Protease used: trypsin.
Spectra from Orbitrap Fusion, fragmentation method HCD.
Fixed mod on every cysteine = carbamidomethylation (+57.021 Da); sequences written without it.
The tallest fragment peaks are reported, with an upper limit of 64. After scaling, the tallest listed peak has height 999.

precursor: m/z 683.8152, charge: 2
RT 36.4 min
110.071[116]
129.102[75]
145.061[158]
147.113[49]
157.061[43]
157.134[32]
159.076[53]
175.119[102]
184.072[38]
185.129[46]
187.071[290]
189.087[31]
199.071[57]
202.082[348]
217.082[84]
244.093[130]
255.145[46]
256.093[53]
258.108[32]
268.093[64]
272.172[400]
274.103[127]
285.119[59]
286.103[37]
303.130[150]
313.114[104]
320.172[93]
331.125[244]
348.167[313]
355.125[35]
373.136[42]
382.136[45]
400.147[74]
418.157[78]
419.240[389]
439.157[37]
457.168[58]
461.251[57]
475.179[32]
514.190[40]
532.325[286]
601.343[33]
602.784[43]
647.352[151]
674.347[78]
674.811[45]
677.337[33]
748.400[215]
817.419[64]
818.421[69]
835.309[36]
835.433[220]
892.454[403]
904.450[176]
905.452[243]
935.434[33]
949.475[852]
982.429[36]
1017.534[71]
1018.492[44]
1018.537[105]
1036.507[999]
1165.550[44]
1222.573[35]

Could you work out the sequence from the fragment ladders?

A neutral mass of 1365.616 Da follows from the precursor at m/z 683.8152 with charge 2+.

y ladder, starting at 19.018 for water plus a proton, read from the C-terminus:
y1 175.119: +156.101 = R
y2 272.172: +97.053 = P
y3 419.240: +147.068 = F
y4 532.325: +113.085 = L/I
y5 647.352: +115.027 = D
y6 748.400: +101.048 = T
y7 835.433: +87.033 = S
y8 892.454: +57.021 = G
y9 949.475: +57.021 = G
y10 1036.507: +87.032 = S
y11 1165.550: +129.043 = E
y12 1222.573: +57.023 = G
Remaining mass between the last y ion and MH+: 144.05 = a gap, perhaps G + S

Reading from the N-terminal end, the b series starts at a proton (1.007):
b2 145.061: +144.054 = a gap, perhaps G + S
b3 202.082: +57.021 = G
b4 331.125: +129.043 = E
b5 418.157: +87.032 = S
b6 475.179: +57.022 = G
b ion 835.309: +360.130 = an unassigned stretch

Reading, N- to C-terminus: {144.054}GESGGSTDLFPR (unresolved stretches are given as masses). L = Leu or Ile.

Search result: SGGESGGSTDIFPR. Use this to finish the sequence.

- SG: calculated 144.053, observed 144.054
The peptide's calculated mass is 1365.616 Da.

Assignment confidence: 99%
Assigned peaks: 175.119: y1; 272.172: y2; 419.240: y3; 532.325: y4; 647.352: y5; 748.400: y6; 835.433: y7; 892.454: y8; 949.475: y9; 1036.507: y10; 1165.550: y11; 1222.573: y12; 145.061: b2; 202.082: b3; 331.125: b4; 418.157: b5; 475.179: b6; 835.309: b10; 255.145: y2-NH3; 817.419: y7-H2O; 1018.492: y10-H2O; 602.784: y12-H2O^2+; 184.072: b3-H2O; 313.114: b4-H2O; 400.147: b5-H2O; 457.168: b6-H2O; 514.190: b7-H2O; 303.130: a4; 674.811: parent-H2O^2+; 159.076: int GE-CO; 187.071: int GE; 189.087: int ST; 199.071: int ES-H2O; 217.082: int ES; 244.093: int GGE; 256.093: int GES-H2O; 274.103: int GES